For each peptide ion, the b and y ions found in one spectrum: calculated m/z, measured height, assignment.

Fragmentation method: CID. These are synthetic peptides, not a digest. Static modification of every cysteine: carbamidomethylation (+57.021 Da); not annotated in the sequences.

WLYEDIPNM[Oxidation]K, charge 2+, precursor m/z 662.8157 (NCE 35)
294.148;1% [y2]
300.171;24% [b2]
367.181;1% [y6 2+]
408.191;4% [y3]
463.234;9% [b3]
505.244;100% [y4]
513.234;4% [y8 2+]
569.776;1% [y9 2+]
592.277;7% [b4]
618.328;20% [y5]
707.304;14% [b5]
733.355;16% [y6]
820.388;45% [b6]
862.398;25% [y7]
917.440;2% [b7]
1025.461;99% [y8]
1031.483;1% [b8]
1138.545;3% [y9]
1178.519;3% [b9]

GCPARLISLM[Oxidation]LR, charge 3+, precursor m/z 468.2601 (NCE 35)
175.119;1% [y1]
218.059;13% [b2]
218.123;13% [y3 2+]
274.665;1% [y4 2+]
288.203;1% [y2]
315.112;1% [b3]
318.181;1% [y5 2+]
328.171;1% [b6 2+]
374.723;1% [y6 2+]
384.713;6% [b7 2+]
386.149;1% [b4]
428.229;1% [b8 2+]
435.238;1% [y3]
484.771;1% [b9 2+]
509.316;1% [y8 2+]
542.250;1% [b5]
544.834;1% [y9 2+]
548.323;1% [y4]
558.289;1% [b10 2+]
593.360;100% [y10 2+]
614.831;1% [b11 2+]
635.354;6% [y5]
655.334;1% [b6]
673.376;1% [y11 2+]
748.439;1% [y6]
768.419;1% [b7]
855.451;1% [b8]
861.523;1% [y7]

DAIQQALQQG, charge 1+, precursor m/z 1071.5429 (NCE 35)
300.155;1% [b3]
332.156;1% [y3]
428.214;2% [b4]
445.241;1% [y4]
516.278;3% [y5]
556.273;6% [b5]
627.310;24% [b6]
644.336;5% [y6]
740.394;61% [b7]
772.395;9% [y7]
868.452;60% [b8]
885.479;6% [y8]
956.516;1% [y9]
996.511;100% [b9]

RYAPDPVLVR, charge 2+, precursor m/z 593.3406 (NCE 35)
175.119;1% [y1]
274.187;1% [y2]
292.200;1% [y5 2+]
302.148;1% [b5 2+]
320.172;1% [b2]
387.271;1% [y3]
391.209;2% [b3]
398.240;1% [y7 2+]
400.208;1% [b7 2+]
433.758;1% [y8 2+]
456.751;1% [b8 2+]
486.340;1% [y4]
488.262;1% [b4]
506.285;2% [b9 2+]
515.290;1% [y9 2+]
583.393;100% [y5]
603.289;77% [b5]
698.420;1% [y6]
700.341;1% [b6]
795.472;2% [y7]
799.410;2% [b7]
866.509;1% [y8]
912.494;2% [b8]
1011.562;4% [b9]
1029.573;4% [y9]

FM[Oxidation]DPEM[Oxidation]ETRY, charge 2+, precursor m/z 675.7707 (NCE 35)
295.111;27% [b2]
338.182;13% [y2]
358.158;1% [y5 2+]
410.138;46% [b3]
439.230;21% [y3]
471.205;7% [y7 2+]
507.191;1% [b4]
528.719;12% [y8 2+]
568.273;15% [y4]
585.234;59% [b9 2+]
602.236;16% [y9 2+]
636.233;7% [b5]
715.308;12% [y5]
783.269;9% [b6]
844.351;4% [y6]
912.311;11% [b7]
941.403;100% [y7]
1013.359;10% [b8]
1056.430;99% [y8]
1169.460;1% [b9]
1203.466;1% [y9]

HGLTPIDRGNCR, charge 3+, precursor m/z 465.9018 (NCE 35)
168.078;1% [y2 2+]
175.119;1% [y1]
195.088;8% [b2]
205.113;1% [b4 2+]
225.100;1% [y3 2+]
253.611;1% [y4 2+]
253.640;1% [b5 2+]
308.172;3% [b3]
310.182;1% [b6 2+]
331.661;19% [y5 2+]
335.150;1% [y2]
389.175;13% [y6 2+]
409.219;5% [b4]
445.717;4% [y7 2+]
445.746;4% [b8 2+]
449.193;2% [y3]
474.257;1% [b9 2+]
494.243;10% [y8 2+]
506.214;4% [y4]
506.272;4% [b5]
531.278;1% [b10 2+]
544.767;17% [y9 2+]
601.309;29% [y10 2+]
611.293;2% [b11 2+]
619.356;3% [b6]
629.820;100% [y11 2+]
662.315;2% [y5]
734.383;4% [b7]
777.342;1% [y6]
987.479;1% [y8]
1061.549;1% [b10]

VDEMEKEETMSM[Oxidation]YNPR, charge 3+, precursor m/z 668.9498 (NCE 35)
215.103;4% [b2]
272.172;29% [y2]
275.143;3% [y4 2+]
344.145;6% [b3]
348.660;1% [y5 2+]
366.665;3% [b6 2+]
386.215;31% [y3]
392.176;12% [y6 2+]
431.187;1% [b7 2+]
457.697;18% [y7 2+]
475.186;5% [b4]
508.220;11% [y8 2+]
546.232;18% [b9 2+]
549.278;100% [y4]
572.742;11% [y9 2+]
604.228;31% [b5]
611.752;31% [b10 2+]
637.263;58% [y10 2+]
655.268;14% [b11 2+]
696.313;16% [y5]
701.310;14% [y11 2+]
728.786;14% [b12 2+]
732.323;3% [b6]
765.832;7% [y12 2+]
783.345;40% [y6]
810.317;24% [b13 2+]
831.352;20% [y13 2+]
861.366;5% [b7]
867.339;58% [b14 2+]
895.873;28% [y14 2+]
914.386;6% [y7]
915.865;8% [b15 2+]
953.387;16% [y15 2+]
990.408;7% [b8]
1015.434;3% [y8]
1091.456;6% [b9]
1144.476;1% [y9]
1222.497;10% [b10]
1309.529;1% [b11]
1456.564;2% [b12]

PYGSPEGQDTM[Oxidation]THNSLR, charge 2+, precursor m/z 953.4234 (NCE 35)
288.203;1% [y2]
318.145;3% [b3]
375.235;8% [y3]
405.177;16% [b4]
489.278;19% [y4]
502.230;3% [b5]
609.780;2% [y10 2+]
626.337;22% [y5]
631.272;16% [b6]
638.291;6% [y11 2+]
688.294;1% [b7]
702.812;3% [y12 2+]
709.288;1% [b13 2+]
727.385;25% [y6]
751.339;100% [y13 2+]
766.310;1% [b14 2+]
794.855;12% [y14 2+]
809.826;1% [b15 2+]
816.352;9% [b8]
823.365;68% [y15 2+]
874.420;10% [y7]
904.897;25% [y16 2+]
931.379;61% [b9]
975.468;60% [y8]
1032.427;2% [b10]
1090.495;25% [y9]
1179.462;2% [b11]
1218.553;8% [y10]
1275.575;40% [y11]
1280.510;4% [b12]
1404.617;4% [y12]
1417.569;12% [b13]
1501.670;41% [y13]
1531.612;5% [b14]
1588.702;2% [y14]
1618.644;2% [b15]
1645.724;6% [y15]
1731.728;8% [b16]
1808.787;1% [y16]

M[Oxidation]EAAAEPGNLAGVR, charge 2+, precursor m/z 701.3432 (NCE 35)
274.187;2% [y2]
277.085;8% [b2]
331.209;6% [y3]
348.122;14% [b3]
392.227;1% [y8 2+]
402.246;5% [y4]
419.159;10% [b4]
490.197;12% [b5]
492.267;1% [y10 2+]
515.330;5% [y5]
619.239;47% [b6]
627.826;1% [y13 2+]
629.373;3% [y6]
686.394;4% [y7]
716.292;1% [b7]
773.313;1% [b8]
783.447;100% [y8]
887.356;3% [b9]
912.490;32% [y9]
983.527;26% [y10]
1000.440;3% [b10]
1054.564;20% [y11]
1071.478;5% [b11]
1125.601;8% [y12]
1128.499;1% [b12]
1227.567;6% [b13]
1254.644;1% [y13]

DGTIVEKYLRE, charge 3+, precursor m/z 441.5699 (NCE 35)
148.060;2% [y1]
173.056;5% [b2]
209.126;1% [y3 2+]
274.103;9% [b3]
290.658;16% [y4 2+]
304.162;6% [y2]
354.706;20% [y5 2+]
372.200;2% [b7 2+]
387.187;4% [b4]
417.246;16% [y3]
453.732;2% [b8 2+]
468.761;100% [y7 2+]
486.256;1% [b5]
510.274;1% [b9 2+]
525.303;70% [y8 2+]
575.827;38% [y9 2+]
580.309;20% [y4]
588.325;6% [b10 2+]
604.338;6% [y10 2+]
615.298;1% [b6]
708.404;2% [y5]
743.393;1% [b7]
837.446;1% [y6]
906.457;1% [b8]
936.515;1% [y7]

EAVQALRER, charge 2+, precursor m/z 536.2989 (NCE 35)
175.119;23% [y1]
201.087;10% [b2]
287.177;4% [y4 2+]
300.155;4% [b3]
304.162;13% [y2]
384.722;1% [b7 2+]
428.214;3% [b4]
449.243;1% [b8 2+]
460.263;4% [y3]
471.778;100% [y8 2+]
499.251;2% [b5]
573.347;6% [y4]
612.335;1% [b6]
644.384;10% [y5]
768.436;12% [b7]
772.442;7% [y6]
871.511;1% [y7]
897.479;42% [b8]
942.548;1% [y8]

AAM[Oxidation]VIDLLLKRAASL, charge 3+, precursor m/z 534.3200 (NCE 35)
143.081;1% [b2]
219.134;2% [y2]
259.158;1% [y5 2+]
290.117;9% [b3]
290.171;9% [y3]
323.206;1% [y6 2+]
361.208;3% [y4]
379.748;2% [y7 2+]
389.185;5% [b4]
436.290;1% [y8 2+]
492.832;18% [y9 2+]
502.269;2% [b5]
517.309;1% [y5]
542.825;1% [b10 2+]
550.345;9% [y10 2+]
606.887;35% [y11 2+]
617.296;2% [b6]
620.876;1% [b11 2+]
645.404;1% [y6]
656.394;82% [b12 2+]
656.422;82% [y12 2+]
691.913;2% [b13 2+]
729.939;100% [y13 2+]
730.380;95% [b7]
735.429;1% [b14 2+]
758.488;1% [y7]
765.458;7% [y14 2+]
843.464;1% [b8]
871.572;1% [y8]
956.549;1% [b9]
984.656;1% [y9]
1099.683;1% [y10]
1212.767;1% [y11]
1240.745;1% [b11]